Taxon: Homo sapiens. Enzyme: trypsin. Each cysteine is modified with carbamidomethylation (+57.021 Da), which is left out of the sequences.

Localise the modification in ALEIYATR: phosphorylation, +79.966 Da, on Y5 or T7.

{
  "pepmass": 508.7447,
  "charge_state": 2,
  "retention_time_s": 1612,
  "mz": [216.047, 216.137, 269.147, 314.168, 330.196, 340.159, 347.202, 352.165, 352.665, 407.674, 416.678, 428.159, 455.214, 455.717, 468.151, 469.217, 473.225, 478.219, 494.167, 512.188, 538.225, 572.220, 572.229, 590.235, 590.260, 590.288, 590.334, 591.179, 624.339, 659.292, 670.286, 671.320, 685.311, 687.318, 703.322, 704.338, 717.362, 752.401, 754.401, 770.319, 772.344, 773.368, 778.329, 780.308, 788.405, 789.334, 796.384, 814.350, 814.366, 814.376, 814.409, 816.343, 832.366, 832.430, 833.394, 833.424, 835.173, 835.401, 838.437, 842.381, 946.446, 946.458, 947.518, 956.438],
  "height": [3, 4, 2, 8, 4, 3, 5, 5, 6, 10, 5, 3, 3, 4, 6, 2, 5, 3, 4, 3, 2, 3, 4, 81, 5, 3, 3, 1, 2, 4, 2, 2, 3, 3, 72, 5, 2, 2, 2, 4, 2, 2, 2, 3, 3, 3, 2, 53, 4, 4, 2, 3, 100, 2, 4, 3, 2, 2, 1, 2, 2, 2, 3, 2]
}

y3 at 347.202 and b5 at 670.286 can be explained by Y5 but not by T7. Site = Y5; peptide = ALEIY[Phospho]ATR.

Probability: 99%
Peak labels: 314.168 = b3; 347.202 = y3; 352.165 = y5++; 407.674 = y6-H2O++; 416.678 = y6++; 428.159 = internal IY[Phospho]A; 473.225 = y7++; 572.220 = y4-H2O; 590.235 = y4; 670.286 = b5; 685.311 = y5-H2O; 703.322 = y5; 814.350 = y6-H2O; 814.376 = a7; 832.366 = y6; 842.381 = b7